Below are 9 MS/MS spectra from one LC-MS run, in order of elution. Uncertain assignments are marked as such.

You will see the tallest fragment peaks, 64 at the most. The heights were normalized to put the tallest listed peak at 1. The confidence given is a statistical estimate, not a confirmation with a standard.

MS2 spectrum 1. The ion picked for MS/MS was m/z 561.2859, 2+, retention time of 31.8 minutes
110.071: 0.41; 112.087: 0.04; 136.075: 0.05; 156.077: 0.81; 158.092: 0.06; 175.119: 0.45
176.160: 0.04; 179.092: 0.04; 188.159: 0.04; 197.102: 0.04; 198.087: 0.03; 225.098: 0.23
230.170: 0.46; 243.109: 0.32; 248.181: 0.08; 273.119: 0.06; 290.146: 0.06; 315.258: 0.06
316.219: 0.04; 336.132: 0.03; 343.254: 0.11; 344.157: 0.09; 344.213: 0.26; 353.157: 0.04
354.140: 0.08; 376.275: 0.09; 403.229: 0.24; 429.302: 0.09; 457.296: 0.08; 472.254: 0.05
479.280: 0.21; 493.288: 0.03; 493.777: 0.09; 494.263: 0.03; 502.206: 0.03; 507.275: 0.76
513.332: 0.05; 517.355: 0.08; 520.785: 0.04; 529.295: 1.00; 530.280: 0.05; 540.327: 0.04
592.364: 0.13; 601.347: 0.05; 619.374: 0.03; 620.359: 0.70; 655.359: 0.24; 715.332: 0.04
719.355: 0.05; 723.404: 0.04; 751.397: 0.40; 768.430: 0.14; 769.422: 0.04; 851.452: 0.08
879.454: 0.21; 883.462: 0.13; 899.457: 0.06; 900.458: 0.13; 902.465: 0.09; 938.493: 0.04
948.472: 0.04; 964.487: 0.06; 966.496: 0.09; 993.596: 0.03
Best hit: [+229.1629]-NYIMQSH - 0.99
Labelled peaks: 156.08 = y1, 507.28 = b2, 620.36 = b3, 230.17 = tag ion, 110.07 = immonium H, 751.40 = b4, 243.11 = y2, 344.21 = b1, 225.10 = y2-H2O, 879.45 = b5, 479.28 = a2, 592.36 = a3, 966.50 = b6, 354.14 = y3-NH3, 136.08 = immonium Y, 723.40 = a4, 316.22 = a1, 353.16 = y3-H2O, 938.49 = a6, 948.47 = b6-H2O, 502.21 = y4

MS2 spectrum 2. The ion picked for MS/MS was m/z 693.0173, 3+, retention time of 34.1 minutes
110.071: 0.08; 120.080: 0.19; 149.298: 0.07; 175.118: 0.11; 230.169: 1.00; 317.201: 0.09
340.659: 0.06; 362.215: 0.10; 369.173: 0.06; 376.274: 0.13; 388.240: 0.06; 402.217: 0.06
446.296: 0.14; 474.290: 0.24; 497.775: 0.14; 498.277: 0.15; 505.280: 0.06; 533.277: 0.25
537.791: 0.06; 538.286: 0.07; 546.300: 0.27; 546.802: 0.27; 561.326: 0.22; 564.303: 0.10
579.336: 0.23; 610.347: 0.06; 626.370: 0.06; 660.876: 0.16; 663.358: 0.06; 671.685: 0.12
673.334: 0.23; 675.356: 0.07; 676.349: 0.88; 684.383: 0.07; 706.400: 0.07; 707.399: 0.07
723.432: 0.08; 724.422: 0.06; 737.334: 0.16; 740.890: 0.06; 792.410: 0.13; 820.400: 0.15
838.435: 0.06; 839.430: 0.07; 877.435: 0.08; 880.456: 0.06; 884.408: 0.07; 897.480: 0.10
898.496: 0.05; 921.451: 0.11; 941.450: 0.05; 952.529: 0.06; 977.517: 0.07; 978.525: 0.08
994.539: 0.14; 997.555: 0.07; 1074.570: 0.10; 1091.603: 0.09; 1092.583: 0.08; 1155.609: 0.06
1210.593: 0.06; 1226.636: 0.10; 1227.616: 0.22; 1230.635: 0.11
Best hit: [+229.1629]-STDM[+15.9949]GFTPPSSPPTRPR via the M+1 peak - 0.99
Labelled peaks: 230.17 = tag ion, 546.80 = y10++ 13C, 546.30 = y10++, 533.28 = b3, 673.33 = b5-CH4SO, 120.08 = immonium F, 737.33 = b5, 820.40 = b6-CH4SO, 498.28 = y9++ 13C, 994.54 = y9, 497.78 = y9++, 175.12 = y1, 921.45 = b7-CH4SO, 1074.57 = y10-NH3, 362.22 = y6++, 897.48 = y8, 1091.60 = y10, 317.20 = b1, 978.53 = y9-NH3 13C, 723.43 = y6, 884.41 = b6, 977.52 = y9-NH3, 707.40 = y6-NH3 13C, 706.40 = y6-NH3, 626.37 = y5, 505.28 = a3, 537.79 = y10-NH3++, 880.46 = y8-NH3

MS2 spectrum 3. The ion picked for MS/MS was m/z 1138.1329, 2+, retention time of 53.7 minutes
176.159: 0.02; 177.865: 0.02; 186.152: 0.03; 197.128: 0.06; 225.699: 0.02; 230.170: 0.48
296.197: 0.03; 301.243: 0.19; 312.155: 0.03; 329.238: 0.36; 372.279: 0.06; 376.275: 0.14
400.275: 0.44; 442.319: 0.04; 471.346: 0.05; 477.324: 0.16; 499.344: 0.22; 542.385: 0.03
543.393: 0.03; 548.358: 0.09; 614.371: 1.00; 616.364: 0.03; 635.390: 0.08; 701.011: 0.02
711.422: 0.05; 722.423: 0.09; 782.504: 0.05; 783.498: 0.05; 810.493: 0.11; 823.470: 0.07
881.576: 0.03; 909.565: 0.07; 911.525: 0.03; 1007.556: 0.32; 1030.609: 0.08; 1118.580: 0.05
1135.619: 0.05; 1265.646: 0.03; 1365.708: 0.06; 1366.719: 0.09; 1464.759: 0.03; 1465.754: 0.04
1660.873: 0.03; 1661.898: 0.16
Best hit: [+229.1629]-VAVDPVVTEQPSTSSATK[+229.1629] via the M+1 peak - 0.99
Labelled peaks: 614.37 = b4, 230.17 = tag ion, 400.28 = b2, 329.24 = b1, 1007.56 = y8, 499.34 = b3, 301.24 = a1, 477.32 = y2, 376.28 = y1, 810.49 = b6, 722.42 = y5, 548.36 = y3, 1366.72 = y11 13C, 635.39 = y4, 909.57 = b7, 823.47 = y6, 197.13 = internal PV, 372.28 = a2, 1365.71 = y11, 471.35 = a3, 1135.62 = y9, 1118.58 = y9-NH3, 711.42 = b5, 1465.75 = y12 13C, 1464.76 = y12, 312.16 = internal VDP, 296.20 = internal PVV

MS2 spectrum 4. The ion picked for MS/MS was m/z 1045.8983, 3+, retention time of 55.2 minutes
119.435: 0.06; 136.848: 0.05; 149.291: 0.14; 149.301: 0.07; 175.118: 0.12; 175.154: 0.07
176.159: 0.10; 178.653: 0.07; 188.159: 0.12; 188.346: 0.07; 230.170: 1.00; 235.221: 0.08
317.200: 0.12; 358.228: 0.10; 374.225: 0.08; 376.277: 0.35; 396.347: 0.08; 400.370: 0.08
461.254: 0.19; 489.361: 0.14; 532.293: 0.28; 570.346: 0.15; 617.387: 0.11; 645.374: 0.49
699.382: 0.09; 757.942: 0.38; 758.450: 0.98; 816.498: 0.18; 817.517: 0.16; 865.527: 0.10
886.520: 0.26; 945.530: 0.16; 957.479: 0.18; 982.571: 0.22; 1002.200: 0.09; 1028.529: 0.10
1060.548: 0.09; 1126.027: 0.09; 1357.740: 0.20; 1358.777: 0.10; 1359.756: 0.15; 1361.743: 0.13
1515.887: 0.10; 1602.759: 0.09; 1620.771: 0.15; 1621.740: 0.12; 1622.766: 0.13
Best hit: [+229.1629]-SGSALLQSQSSTEDPK[+229.1629]DEPTELK[+229.1629] via the M+1 peak - 0.99
Labelled peaks: 230.17 = tag ion, 758.45 = b6, 645.37 = b5, 757.94 = y9++, 376.28 = y1, 532.29 = b4, 886.52 = b7, 461.25 = b3, 816.50 = y5, 945.53 = y6, 570.35 = internal DPK[+229.1629], 1620.77 = b14, 489.36 = y2, 317.20 = b1, 699.38 = internal EDPK[+229.1629], 1602.76 = b14-H2O, 374.23 = b2

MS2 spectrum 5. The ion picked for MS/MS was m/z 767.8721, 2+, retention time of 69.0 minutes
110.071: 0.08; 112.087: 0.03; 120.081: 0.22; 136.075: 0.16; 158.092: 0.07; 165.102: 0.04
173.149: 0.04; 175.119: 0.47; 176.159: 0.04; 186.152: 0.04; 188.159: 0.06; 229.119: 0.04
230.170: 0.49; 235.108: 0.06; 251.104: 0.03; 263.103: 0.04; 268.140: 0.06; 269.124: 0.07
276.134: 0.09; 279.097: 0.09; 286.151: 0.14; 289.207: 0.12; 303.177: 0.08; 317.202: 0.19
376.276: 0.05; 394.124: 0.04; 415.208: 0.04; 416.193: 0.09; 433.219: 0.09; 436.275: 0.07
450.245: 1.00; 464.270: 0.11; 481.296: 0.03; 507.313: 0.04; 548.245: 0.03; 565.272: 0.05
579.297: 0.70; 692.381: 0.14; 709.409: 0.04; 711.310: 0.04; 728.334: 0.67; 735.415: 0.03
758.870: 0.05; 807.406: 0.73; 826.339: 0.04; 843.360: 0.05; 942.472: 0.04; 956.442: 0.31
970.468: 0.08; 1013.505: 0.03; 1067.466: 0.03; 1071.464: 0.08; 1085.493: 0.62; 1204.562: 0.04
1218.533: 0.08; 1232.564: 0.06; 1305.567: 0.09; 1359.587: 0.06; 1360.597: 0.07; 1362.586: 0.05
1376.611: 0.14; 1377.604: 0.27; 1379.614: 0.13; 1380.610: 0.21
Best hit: [+229.1629]-SFDLDYDFQR - 0.99
Labelled peaks: 450.25 = y3, 807.41 = b5, 579.30 = b3, 728.33 = y5, 1085.49 = b7, 230.17 = tag ion, 175.12 = y1, 956.44 = y7, 120.08 = immonium F, 317.20 = b1, 136.08 = immonium Y, 692.38 = b4, 286.15 = y2-NH3, 289.21 = a1, 464.27 = b2, 279.10 = internal DY, 433.22 = y3-NH3, 276.13 = internal FQ, 970.47 = b6, 1218.53 = y9, 1071.46 = y8, 303.18 = y2, 436.28 = a2, 158.09 = y1-NH3, 235.11 = internal FD-CO, 1232.56 = b8, 565.27 = y4, 843.36 = y6, 758.87 = parent-H2O++, 263.10 = internal FD, 394.12 = internal DYD, 942.47 = a6, 711.31 = y5-NH3, 229.12 = internal DL, 826.34 = y6-NH3, 1204.56 = a8, 251.10 = internal DY-CO, 548.25 = y4-NH3, 112.09 = immonium R-NH3

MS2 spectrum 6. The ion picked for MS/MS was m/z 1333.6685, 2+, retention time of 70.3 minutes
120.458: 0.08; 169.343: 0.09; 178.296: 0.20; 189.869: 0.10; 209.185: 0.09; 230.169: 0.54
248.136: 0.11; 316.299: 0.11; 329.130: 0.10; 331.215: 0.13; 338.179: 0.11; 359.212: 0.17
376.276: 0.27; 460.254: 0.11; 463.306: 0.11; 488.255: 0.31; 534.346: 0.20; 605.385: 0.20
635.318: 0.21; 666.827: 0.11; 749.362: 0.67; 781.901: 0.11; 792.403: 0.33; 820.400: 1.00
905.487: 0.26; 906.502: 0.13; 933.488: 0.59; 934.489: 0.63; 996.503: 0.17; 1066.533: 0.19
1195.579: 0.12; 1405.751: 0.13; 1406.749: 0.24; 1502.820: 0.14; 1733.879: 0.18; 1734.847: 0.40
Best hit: [+229.1629]-EEFNALPAC[+57.0215]PIQATC[+57.0215]EAASK[+229.1629] via the M+1 peak - 0.55; or [+229.1629]-EEFNALPAC[+57.0215]PIQ[+0.9840]ATC[+57.0215]EAASK[+229.1629] - 0.45
Either deamidation, or the instrument picked a heavier isotope.
Labelled peaks (top candidate): 820.40 = b5, 749.36 = b4, 934.49 = b6 13C, 933.49 = b6, 230.17 = tag ion, 792.40 = a5, 488.26 = b2, 376.28 = y1, 905.49 = a6, 635.32 = b3, 534.35 = y3, 605.39 = y4, 1066.53 = y8, 359.21 = b1, 331.22 = a1, 463.31 = y2, 460.25 = a2

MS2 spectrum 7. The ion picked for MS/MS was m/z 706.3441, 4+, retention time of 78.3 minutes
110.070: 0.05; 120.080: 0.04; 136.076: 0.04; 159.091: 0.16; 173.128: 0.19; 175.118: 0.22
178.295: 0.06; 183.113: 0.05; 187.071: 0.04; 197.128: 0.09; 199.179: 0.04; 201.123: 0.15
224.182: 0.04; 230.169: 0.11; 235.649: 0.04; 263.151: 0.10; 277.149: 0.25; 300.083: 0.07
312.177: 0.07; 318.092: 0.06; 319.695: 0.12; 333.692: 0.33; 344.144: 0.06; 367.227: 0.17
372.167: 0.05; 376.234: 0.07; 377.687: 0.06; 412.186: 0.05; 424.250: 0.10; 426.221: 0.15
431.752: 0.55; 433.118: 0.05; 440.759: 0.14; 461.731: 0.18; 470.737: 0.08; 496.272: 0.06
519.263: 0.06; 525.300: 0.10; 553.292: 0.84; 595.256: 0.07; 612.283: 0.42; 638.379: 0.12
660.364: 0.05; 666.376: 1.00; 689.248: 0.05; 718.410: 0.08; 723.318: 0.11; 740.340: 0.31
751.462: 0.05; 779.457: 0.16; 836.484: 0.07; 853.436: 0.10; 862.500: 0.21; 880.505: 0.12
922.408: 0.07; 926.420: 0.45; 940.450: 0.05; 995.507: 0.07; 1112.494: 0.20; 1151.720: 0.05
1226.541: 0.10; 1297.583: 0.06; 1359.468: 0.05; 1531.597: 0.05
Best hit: [+229.1629]-HGELITVLDDSDANWWQGENHR via the M+1 peak - 0.99
Labelled peaks: 666.38 = b4, 553.29 = b3, 431.75 = b6-H2O++, 926.42 = y7, 612.28 = y5, 333.69 = b4++, 740.34 = y6, 277.15 = b3++, 175.12 = y1, 862.50 = b6-H2O, 1112.49 = y8, 173.13 = internal TV-CO, 367.23 = b1, 159.09 = immonium W, 779.46 = b5, 201.12 = internal TV, 426.22 = y3, 440.76 = b6++, 638.38 = a4, 880.51 = b6, 230.17 = tag ion, 723.32 = y6-NH3, 525.30 = a3, 424.25 = b2, 1226.54 = y9, 312.18 = y2, 595.26 = y5-NH3, 300.08 = internal DDS-H2O, 318.09 = internal DDS, 1297.58 = y10, 344.14 = internal LDD, 751.46 = a5, 110.07 = immonium H, 183.11 = internal TV-H2O, 372.17 = internal ANW, 433.12 = internal DDSD, 187.07 = internal GE

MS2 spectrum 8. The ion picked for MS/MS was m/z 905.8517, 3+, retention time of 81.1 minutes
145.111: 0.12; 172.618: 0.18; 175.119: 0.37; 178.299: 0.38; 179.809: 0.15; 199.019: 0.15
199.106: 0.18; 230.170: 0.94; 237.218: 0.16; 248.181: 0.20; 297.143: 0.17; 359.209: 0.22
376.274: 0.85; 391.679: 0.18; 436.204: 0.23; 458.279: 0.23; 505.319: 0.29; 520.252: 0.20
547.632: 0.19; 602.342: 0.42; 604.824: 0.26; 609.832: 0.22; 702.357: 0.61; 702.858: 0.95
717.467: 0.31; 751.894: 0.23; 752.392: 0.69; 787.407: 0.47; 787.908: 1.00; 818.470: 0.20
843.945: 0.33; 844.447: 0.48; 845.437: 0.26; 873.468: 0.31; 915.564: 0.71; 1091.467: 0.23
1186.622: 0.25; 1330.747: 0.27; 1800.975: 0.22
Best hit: [+229.1629]-EQEK[+229.1629]DEADVALLPTIVEK[+229.1629] via the M+1 peak - 0.99
Labelled peaks: 787.91 = b10++ 13C, 702.86 = b8++ 13C, 230.17 = tag ion, 376.27 = y1, 915.56 = y6, 752.39 = b9++ 13C, 702.36 = b8++, 844.45 = b11++ 13C, 787.41 = b10++, 843.95 = b11++, 717.47 = y4, 505.32 = y2, 751.89 = b9++, 359.21 = b1

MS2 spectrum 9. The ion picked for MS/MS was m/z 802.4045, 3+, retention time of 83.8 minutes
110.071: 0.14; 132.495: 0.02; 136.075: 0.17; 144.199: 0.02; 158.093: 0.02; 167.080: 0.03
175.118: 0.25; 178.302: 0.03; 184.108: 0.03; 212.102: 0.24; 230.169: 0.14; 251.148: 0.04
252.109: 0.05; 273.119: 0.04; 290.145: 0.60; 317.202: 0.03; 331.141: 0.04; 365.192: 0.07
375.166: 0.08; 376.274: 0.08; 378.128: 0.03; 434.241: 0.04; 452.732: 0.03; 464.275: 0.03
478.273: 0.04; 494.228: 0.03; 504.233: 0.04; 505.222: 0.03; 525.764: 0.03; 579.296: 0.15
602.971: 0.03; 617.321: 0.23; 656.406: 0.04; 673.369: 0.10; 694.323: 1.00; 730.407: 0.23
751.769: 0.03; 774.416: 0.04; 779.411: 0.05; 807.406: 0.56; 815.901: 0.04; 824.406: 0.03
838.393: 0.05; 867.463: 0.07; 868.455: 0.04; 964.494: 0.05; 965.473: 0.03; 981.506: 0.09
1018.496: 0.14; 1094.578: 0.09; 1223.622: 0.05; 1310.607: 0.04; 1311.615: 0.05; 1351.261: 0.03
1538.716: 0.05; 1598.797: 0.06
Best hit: [+229.1629]-SFDDIPNYELNHLIVDDR via the M+1 peak - 0.99
Labelled peaks: 694.32 = b4, 290.15 = y2, 807.41 = b5, 175.12 = y1, 212.10 = internal PN, 617.32 = y5, 730.41 = y6, 136.08 = immonium Y, 579.30 = b3, 110.07 = immonium H, 230.17 = tag ion, 1018.50 = b7, 1094.58 = y9, 981.51 = y8, 375.17 = internal PNY, 867.46 = y7, 365.19 = internal LNH, 964.49 = y8-NH3, 1223.62 = y10, 252.11 = internal NH, 1311.62 = b9 13C, 779.41 = a5, 504.23 = y4, 1310.61 = b9, 478.27 = internal LNHL, 273.12 = y2-NH3, 434.24 = y7++, 251.15 = internal HL, 317.20 = b1, 464.28 = b2, 378.13 = internal FDD, 184.11 = internal PN-CO, 158.09 = y1-NH3

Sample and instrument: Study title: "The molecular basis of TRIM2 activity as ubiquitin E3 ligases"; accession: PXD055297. The study covers Homo sapiens and Mus musculus. The sample: method: TMT isobaric labelling, high pH reversed-phase fractionation, nanoLC-MS/MS DDA; fraction: fraction 10. Digestion was done with trypsin. The peptide ions were fragmented by HCD.